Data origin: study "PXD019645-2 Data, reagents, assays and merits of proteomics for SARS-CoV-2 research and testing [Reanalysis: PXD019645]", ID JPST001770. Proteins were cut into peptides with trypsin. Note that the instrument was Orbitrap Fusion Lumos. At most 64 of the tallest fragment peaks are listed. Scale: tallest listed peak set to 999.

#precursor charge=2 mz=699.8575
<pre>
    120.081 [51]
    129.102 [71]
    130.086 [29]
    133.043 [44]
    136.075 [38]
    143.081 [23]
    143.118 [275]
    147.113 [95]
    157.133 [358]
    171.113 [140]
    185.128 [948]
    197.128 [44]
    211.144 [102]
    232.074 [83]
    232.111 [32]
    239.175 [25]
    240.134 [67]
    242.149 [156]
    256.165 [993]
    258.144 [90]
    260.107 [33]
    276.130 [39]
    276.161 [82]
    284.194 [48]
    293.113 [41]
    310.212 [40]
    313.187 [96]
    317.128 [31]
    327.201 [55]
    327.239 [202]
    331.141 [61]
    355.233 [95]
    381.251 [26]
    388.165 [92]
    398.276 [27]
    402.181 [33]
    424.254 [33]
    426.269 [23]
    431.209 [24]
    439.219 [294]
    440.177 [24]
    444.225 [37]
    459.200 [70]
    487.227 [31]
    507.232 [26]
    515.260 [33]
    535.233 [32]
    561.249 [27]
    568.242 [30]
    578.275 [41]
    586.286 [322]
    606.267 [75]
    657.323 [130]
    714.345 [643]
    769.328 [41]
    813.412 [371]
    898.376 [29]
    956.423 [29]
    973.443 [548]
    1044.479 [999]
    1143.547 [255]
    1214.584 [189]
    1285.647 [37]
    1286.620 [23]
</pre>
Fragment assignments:
- 147.113: y1+ +K
- 439.219: y3+ +YE
- 586.286: y4+ +F
- 657.323: y5+ +A
- 714.345: y6+ +G
- 813.412: y7+ +V
- 973.443: y8+ +C(cam)
- 487.227: y8++
- 1044.479: y9+ +A
- 1143.547: y10+ +V
- 1214.584: y11+ +A
- 185.128: b2+ +LA
- 256.165: b3+ +A
- 355.233: b4+ +V
- 426.269: b5+ +A
- 129.102: y1-H2O+
- 130.086: y1-NH3+
- 258.144: y2-H2O+
- 956.423: y8-NH3+
- 157.133: a2+
- 327.239: a4+
- 398.276: a5+
- 143.081: int(AA)
- 143.118: int(AV-CO)
- 171.113: int(AV)
- 232.074: int(AC(cam))
- 232.111: int(C(cam)V-CO)
- 242.149: int(AAV)
- 260.107: int(C(cam)V)
- 293.113: int(YE)
- 313.187: int(AAVA)
- 317.128: int(C(cam)VG)
- 331.141: int(VAC(cam))
- 388.165: int(AC(cam)VG)
- 402.181: int(AVAC(cam))
- 120.081: Imm-F
- 133.043: Imm-C(cam)
- 136.075: Imm-Y
Peptide: LAAVAC(cam)VGAFYEK, probability 99%
Calculated monoisotopic mass: 1397.7013 Da | Observed mass: 1397.700 Da | Stretches of unproven order: L1-A2, Y11-E12